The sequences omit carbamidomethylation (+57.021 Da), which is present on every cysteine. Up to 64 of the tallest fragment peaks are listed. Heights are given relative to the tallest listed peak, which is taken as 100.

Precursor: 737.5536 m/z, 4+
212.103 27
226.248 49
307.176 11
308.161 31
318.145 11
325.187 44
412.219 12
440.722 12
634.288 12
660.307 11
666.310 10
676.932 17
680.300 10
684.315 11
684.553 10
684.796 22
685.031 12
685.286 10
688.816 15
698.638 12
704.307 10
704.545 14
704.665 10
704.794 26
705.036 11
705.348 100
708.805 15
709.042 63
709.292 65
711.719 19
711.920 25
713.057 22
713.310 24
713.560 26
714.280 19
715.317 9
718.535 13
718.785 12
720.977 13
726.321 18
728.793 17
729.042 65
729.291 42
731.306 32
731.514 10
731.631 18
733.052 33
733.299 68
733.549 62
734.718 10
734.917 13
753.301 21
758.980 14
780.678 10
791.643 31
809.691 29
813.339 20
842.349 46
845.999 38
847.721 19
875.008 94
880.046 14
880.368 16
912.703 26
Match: NPLSYDTQGRDS[Phospho]S[Phospho]VEEESEHSHKR 0.25; or NPLSYDT[Phospho]QGRDS[Phospho]SVEEESEHSHKR 0.15; or NPLSYDT[Phospho]QGRDSS[Phospho]VEEESEHSHKR 0.15
Measured neutral mass: 2946.185 Da
Fragment assignments (top candidate): 440.72 -> y7++, 634.29 -> y10++, 676.93 -> y16+++, 753.30 -> y18+++, 791.64 -> y19+++, 846.00 -> y20+++, 875.01 -> y21+++, 912.70 -> y22+++, 709.04 -> y23++++, 212.10 -> b2, 325.19 -> b3, 412.22 -> b4, 307.18 -> b3-H2O, 308.16 -> b3-NH3, 713.06 -> precursor-H3PO4++++, 733.05 -> precursor-H2O++++, 733.30 -> precursor-NH3++++, 709.29 -> y23++++ 13C, 713.31 -> precursor-H3PO4++++ 13C, 713.56 -> precursor-H3PO4++++ 13C2, 733.55 -> precursor-NH3++++ 13C

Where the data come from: The sample originates from Arabidopsis thaliana. Sample details: strain: Col-0; genotype: wild type; material: root; treatment: abscisic acid (ABA); dose: 50 µM; time: 0 min; extract: phosphopeptide enrichment (HAMMOC). The enzyme used for digestion was trypsin. MS instrument: Q Exactive | fragmentation: HCD.